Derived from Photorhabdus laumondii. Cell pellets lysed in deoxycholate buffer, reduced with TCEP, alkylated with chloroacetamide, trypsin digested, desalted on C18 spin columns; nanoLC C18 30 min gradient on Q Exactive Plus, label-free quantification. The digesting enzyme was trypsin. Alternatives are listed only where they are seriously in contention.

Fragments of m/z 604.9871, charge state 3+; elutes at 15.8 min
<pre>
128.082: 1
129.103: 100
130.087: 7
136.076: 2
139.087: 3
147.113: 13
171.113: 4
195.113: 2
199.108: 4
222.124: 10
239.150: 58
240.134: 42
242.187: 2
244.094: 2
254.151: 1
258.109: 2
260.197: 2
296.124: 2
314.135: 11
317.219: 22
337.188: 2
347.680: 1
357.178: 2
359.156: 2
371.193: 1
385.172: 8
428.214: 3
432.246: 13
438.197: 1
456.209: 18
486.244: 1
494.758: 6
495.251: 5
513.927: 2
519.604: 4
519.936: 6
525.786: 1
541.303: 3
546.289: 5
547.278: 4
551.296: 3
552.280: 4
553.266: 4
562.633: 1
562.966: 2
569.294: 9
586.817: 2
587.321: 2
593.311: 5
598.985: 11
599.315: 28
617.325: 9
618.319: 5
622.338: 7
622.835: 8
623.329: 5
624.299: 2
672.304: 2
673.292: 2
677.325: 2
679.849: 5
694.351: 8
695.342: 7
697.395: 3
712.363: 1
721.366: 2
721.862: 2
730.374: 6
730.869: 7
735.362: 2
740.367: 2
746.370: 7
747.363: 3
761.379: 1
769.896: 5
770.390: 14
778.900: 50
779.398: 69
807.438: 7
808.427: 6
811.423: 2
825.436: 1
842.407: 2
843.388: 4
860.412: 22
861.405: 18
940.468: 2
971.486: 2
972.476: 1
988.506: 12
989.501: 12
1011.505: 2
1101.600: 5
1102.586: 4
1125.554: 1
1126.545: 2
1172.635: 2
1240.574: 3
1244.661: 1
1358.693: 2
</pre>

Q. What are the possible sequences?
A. QKPTDAAIKNEANN[Deamidated]GLK
Reliability: 0.99

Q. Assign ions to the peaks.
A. 129.10 (y1-H2O), 130.09 (y1-NH3), 147.11 (y1), 171.11 (int(GL)), 199.11 (int(PT)), 239.15 (b2-H2O), 240.13 (b2-NH3), 242.19 (y2-H2O), 244.09 (int(NE)), 258.11 (int(DAA)), 260.20 (y2), 296.12 (int(PTD-H2O)), 314.14 (int(PTD)), 317.22 (y3), 337.19 (b3-NH3), 347.68 (b7-H2O²⁺), 359.16 (int(TDAA)), 371.19 (int(DAAI)), 385.17 (int(PTDA)), 432.25 (y4), 456.21 (int(PTDAA)), 486.24 (y9-NH3²⁺), 494.76 (y9²⁺), 495.25 (y9²⁺ M+1), 519.60 (y15³⁺), 519.94 (y15³⁺ M+1), 525.79 (b10-NH3²⁺), 546.29 (y5), 551.30 (y10²⁺), 552.28 (b5-H2O), 553.27 (b5-NH3), 569.29 (int(PTDAAI)), 586.82 (y11²⁺), 587.32 (y11²⁺ M+1), 598.99 (precursor-H2O³⁺), 599.32 (precursor-NH3³⁺), 617.33 (y6), 618.32 (y6 M+1), 622.34 (y12²⁺), 622.84 (y12²⁺ M+1), 623.33 (y12²⁺ M+2), 624.30 (b6-NH3), 679.85 (y13²⁺), 694.35 (b7-H2O), 695.34 (b7-NH3), 712.36 (b7), 721.37 (y14-H2O²⁺), 721.86 (y14-NH3²⁺), 730.37 (y14²⁺), 730.87 (y14²⁺ M+1), 746.37 (y7), 747.36 (y7 M+1), 769.90 (y15-H2O²⁺), 770.39 (y15-NH3²⁺), 778.90 (y15²⁺), 779.40 (y15²⁺ M+1), 807.44 (b8-H2O), 808.43 (b8-NH3), 842.41 (y8-H2O), 843.39 (y8-NH3), 860.41 (y8), 861.41 (y8 M+1), 971.49 (y9-NH3), 972.48 (y9-NH3 M+1), 988.51 (y9), 989.50 (y9 M+1), 1101.60 (y10), 1102.59 (y10 M+1), 1172.64 (y11), 1358.69 (y13)